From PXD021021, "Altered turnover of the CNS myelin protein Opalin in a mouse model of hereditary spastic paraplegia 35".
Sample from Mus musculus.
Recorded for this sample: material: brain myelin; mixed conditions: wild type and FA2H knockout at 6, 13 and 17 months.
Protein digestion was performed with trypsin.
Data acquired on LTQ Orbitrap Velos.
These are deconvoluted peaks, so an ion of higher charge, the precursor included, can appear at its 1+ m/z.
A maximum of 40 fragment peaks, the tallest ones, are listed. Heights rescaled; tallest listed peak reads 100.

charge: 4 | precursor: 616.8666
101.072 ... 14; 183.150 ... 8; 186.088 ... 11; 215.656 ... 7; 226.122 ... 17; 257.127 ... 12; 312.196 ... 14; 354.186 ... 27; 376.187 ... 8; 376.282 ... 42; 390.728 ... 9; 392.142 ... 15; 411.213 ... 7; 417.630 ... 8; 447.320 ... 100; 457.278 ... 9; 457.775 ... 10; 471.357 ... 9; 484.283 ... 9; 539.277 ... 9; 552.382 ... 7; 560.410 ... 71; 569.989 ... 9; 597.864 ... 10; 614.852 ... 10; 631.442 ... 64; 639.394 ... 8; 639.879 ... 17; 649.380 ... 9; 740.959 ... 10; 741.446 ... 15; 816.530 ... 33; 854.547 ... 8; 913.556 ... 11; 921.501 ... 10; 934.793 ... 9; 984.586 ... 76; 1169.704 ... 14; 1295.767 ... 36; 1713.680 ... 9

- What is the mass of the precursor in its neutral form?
  Evaluating 4 × (m/z − 1.00728) gives 2463.437 Da.

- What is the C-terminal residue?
  Residue: lysine (K).

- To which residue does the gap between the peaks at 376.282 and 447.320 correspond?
  Gap 71.038: alanine (A), residue mass 71.037.

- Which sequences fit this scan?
  LK[+229.1629]EQGQAPITPQQGQALAK[+229.1629] - probable, 90%

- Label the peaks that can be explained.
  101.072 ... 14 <imm(Q)>; 183.150 ... 8 <none>; 186.088 ... 11 <none>; 215.656 ... 7 <none>; 226.122 ... 17 <internal PQ>; 257.127 ... 12 <internal QQ>; 312.196 ... 14 <internal PIT>; 354.186 ... 27 <internal PQQ>; 376.187 ... 8 <none>; 376.282 ... 42 <y(1)>; 390.728 ... 9 <none>; 392.142 ... 15 <none>; 411.213 ... 7 <none>; 417.630 ... 8 <none>; 447.320 ... 100 <y(2)>; 457.278 ... 9 <b(6)^2>; 457.775 ... 10 <b(6)^2+i>; 471.357 ... 9 <b(2)>; 484.283 ... 9 <b(7)-NH3^2>; 539.277 ... 9 <none>; 552.382 ... 7 <none>; 560.410 ... 71 <y(3)>; 569.989 ... 9 <none>; 597.864 ... 10 <b(9)^2>; 614.852 ... 10 <none>; 631.442 ... 64 <y(4)>; 639.394 ... 8 <b(10)-H2O^2>; 639.879 ... 17 <b(10)-NH3^2>; 649.380 ... 9 <none>; 740.959 ... 10 <y(12)^2>; 741.446 ... 15 <none>; 816.530 ... 33 <y(6)>; 854.547 ... 8 <none>; 913.556 ... 11 <b(6)>; 921.501 ... 10 <none>; 934.793 ... 9 <none>; 984.586 ... 76 <b(7)>; 1169.704 ... 14 <y(9)>; 1295.767 ... 36 <b(10)>; 1713.680 ... 9 <none>

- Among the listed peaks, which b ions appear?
  b2, b6, b7, b9 and b10.

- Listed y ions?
  y1, y2, y3, y4, y6, y9 and y12.